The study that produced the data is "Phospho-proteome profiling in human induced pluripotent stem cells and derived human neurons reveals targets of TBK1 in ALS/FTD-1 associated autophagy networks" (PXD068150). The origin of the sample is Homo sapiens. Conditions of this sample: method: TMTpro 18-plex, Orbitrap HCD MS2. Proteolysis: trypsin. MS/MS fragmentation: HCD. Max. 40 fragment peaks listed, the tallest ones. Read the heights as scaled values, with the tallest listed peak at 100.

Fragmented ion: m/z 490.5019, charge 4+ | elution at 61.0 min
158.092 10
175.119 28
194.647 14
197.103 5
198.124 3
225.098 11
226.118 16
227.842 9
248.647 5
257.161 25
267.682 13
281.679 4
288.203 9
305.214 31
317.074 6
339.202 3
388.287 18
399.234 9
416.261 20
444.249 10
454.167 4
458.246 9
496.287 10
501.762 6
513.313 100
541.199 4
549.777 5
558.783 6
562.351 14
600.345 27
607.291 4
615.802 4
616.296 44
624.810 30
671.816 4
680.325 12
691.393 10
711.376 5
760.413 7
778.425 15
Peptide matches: {"(tmtpro)-KEESHSNDQSPQIR": 0.60, "K(tmtpro)EESHSNDQSPQIR": 0.40}
These differ only in where the modification sits.
Protein: Echinoderm microtubule-associated protein-like 4 (EML4, Q9HC35) | Residues: 129-142 | Taxon: Homo sapiens | Measured neutral mass: 1957.978 Da
Fragment assignments (top candidate):
ion	m/z
y1-NH3	158.09
y1	175.12
internal-SH-CO	197.10
internal-PQ-CO	198.12
internal-SH	225.10
internal-PQ	226.12
y4-NH3++	248.65
y4++	257.16
b2++	281.68
y2	288.20
tag ion	305.21
internal-PQI	339.20
y3-NH3	399.23
y3	416.26
internal-HSND	454.17
b5++	458.25
y4-NH3	496.29
b6++	501.76
y4	513.31
b7-H2O++	549.78
b7++	558.78
b2	562.35
y5	600.35
b8-H2O++	607.29
b8++	616.30
b9-NH3++	671.82
b9++	680.33
b3	691.39
y6-NH3	711.38
b4-H2O	760.41
b4	778.43